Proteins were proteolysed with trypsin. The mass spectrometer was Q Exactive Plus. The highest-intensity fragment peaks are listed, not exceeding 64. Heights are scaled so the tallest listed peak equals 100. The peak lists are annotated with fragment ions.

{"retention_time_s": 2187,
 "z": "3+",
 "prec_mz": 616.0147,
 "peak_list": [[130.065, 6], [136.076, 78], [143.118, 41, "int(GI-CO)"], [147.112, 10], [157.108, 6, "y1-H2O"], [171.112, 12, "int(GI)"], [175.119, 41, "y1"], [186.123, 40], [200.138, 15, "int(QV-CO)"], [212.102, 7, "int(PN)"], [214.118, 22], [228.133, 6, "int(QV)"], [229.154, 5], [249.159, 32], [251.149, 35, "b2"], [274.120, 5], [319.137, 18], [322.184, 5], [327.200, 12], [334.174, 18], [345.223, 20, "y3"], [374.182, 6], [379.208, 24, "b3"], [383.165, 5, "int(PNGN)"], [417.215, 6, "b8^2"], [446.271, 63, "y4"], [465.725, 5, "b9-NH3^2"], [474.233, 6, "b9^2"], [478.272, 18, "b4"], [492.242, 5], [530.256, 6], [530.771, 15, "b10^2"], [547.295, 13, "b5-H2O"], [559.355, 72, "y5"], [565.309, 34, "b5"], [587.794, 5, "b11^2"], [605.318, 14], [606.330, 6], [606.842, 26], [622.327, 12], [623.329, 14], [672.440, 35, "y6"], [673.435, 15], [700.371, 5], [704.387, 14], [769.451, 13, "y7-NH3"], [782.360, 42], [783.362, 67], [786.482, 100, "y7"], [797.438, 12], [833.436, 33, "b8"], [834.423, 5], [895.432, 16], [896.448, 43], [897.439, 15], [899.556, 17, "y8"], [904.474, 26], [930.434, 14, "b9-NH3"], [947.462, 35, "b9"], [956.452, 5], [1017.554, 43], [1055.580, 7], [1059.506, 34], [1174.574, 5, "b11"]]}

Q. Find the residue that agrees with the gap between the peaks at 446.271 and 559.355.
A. The difference is 113.084, which corresponds to leucine or isoleucine (L/I), residue mass 113.084.

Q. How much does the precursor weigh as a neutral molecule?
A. Mass (neutral) 1845.022 Da, computed as (m/z − 1.00728) × 3.

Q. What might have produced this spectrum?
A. LHQVSPNGNINLLTGIR
Assignment confidence: 99%